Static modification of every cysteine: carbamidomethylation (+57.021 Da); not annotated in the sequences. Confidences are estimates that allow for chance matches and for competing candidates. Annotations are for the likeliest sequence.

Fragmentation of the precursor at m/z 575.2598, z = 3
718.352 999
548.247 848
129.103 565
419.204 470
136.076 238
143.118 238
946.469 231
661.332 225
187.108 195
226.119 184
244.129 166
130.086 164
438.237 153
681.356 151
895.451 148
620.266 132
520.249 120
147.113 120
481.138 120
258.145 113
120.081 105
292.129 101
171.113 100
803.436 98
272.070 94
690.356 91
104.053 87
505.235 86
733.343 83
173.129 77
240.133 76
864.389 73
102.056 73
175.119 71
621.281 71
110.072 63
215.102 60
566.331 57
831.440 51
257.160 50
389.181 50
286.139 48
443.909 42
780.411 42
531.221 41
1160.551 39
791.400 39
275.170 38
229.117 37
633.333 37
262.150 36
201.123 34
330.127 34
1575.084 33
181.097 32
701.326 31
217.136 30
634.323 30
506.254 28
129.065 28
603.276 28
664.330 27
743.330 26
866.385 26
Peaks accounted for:
* 102.06 = E immonium
* 104.05 = M immonium
* 143.12 = a2
* 171.11 = b2
* 175.12 = y1
* 262.15 = y2
* 505.24 = y4
* 531.22 = b5
* 620.27 = y5
* 733.34 = y6
* 864.39 = y7
Best candidate: AVAECESLMLDNESR
Reliability: 90%
PTMs: only the fixed ones
Elemental formula: C68H114N20O28S2
Calculated mass: 1722.7553 Da
Precursor error: +1.3 ppm
Explained intensity: 13%
Bond coverage: 8 of 14
Protein match: Fe-S cluster assembly protein SufB (sufB, A0A0B7GT40)

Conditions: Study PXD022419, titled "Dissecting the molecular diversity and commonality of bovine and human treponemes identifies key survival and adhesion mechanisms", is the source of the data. Conditions of this sample: material: cell pellet. Proteins were digested with trypsin. Acquired on Q Exactive.